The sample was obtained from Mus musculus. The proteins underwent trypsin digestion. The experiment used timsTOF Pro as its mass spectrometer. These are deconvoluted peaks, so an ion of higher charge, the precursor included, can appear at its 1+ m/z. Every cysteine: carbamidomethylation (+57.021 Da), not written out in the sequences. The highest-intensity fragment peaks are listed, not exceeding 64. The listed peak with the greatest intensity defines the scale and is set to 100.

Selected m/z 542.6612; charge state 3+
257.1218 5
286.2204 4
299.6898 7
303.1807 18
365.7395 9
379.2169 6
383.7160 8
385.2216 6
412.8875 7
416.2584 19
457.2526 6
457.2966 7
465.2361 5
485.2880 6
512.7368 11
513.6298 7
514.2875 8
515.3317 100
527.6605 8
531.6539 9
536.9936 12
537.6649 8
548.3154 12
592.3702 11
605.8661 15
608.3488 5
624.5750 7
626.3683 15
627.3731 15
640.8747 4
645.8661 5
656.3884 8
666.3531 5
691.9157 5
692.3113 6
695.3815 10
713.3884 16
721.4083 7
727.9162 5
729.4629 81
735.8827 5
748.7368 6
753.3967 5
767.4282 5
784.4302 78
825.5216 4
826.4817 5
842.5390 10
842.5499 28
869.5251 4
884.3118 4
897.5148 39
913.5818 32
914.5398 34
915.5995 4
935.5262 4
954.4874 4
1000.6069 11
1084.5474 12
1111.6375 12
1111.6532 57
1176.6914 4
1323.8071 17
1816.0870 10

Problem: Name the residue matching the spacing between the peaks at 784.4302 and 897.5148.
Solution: Observed difference: 113.0846. Matching residue: leucine or isoleucine (L/I). Residue mass: 113.0841.

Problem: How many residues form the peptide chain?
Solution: The peptide has 13 residues.

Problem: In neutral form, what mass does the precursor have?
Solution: 1624.962 Da, found by subtracting 1.00728 from the m/z and multiplying the difference by 3.

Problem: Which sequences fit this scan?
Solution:
1) KQQQLSALK[+86.0368]VLQR (prob. 90%)

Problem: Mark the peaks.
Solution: y2+ = 303.1807; b7-H2O++ = 383.7160; b3+ = 385.2216; y3+ = 416.2584; y7++ = 457.2966; y4+ = 515.3317; parent-NH3+++ = 536.9936; b10++ = 605.8661; b5-H2O+ = 608.3488; b5+ = 626.3683; b6-H2O+ = 695.3815; b6+ = 713.3884; y5+ = 729.4629; b7+ = 784.4302; y6-NH3+ = 825.5216; y6+ = 842.5499; a8+ = 869.5251; b8+ = 897.5148; y7+ = 913.5818; y8+ = 1000.6069; b9+ = 1111.6532; b11+ = 1323.8071